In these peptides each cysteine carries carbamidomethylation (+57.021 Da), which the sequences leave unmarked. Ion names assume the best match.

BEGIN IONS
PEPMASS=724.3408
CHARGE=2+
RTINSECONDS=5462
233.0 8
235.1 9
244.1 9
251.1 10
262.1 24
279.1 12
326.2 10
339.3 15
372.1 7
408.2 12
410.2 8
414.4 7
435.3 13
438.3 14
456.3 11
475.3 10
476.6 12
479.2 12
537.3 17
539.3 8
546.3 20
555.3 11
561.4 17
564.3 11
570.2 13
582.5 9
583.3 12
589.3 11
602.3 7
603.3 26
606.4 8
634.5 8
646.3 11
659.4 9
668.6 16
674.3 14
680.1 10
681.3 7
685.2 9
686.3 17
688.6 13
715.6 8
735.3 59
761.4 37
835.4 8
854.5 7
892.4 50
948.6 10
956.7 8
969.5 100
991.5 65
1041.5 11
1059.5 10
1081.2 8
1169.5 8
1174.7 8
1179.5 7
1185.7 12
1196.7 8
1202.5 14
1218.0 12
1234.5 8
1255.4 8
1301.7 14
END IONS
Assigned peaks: 735.3 (y7) | 969.5 (y9 +PH) | 1169.5 (y11 +EA) | 279.1 (b2 +YD) | 408.2 (b3 +E) | 479.2 (b4 +A) | 1202.5 (b11) | 1301.7 (b12 +V) | 854.5 (y8-H2O) | 251.1 (a2)
Sequences that fit:
1. YDEAPHPFGGMVK - very high
Chemical formula: C66H94N16O19S | Calculated monoisotopic mass: 1446.6602 Da | Precursor mass error: +4.7 ppm | Share of listed intensity explained: 26% | Cleavages seen: 6 of 12 | Stretches of unproven order: Y1-D2, P5-H6, P7-M11

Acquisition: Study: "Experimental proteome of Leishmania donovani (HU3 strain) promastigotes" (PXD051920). The origin of the sample is Leishmania donovani. Recorded for this sample: strain: HU3; material: promastigote cells; time: mid-logarithmic growth phase; medium: RPMI with 10% fetal bovine serum and hemin. The peptides come from proteins digested with trypsin. What were the spectra measured on? LTQ Orbitrap Velos. Fragment m/z values are accurate only to about 0.5.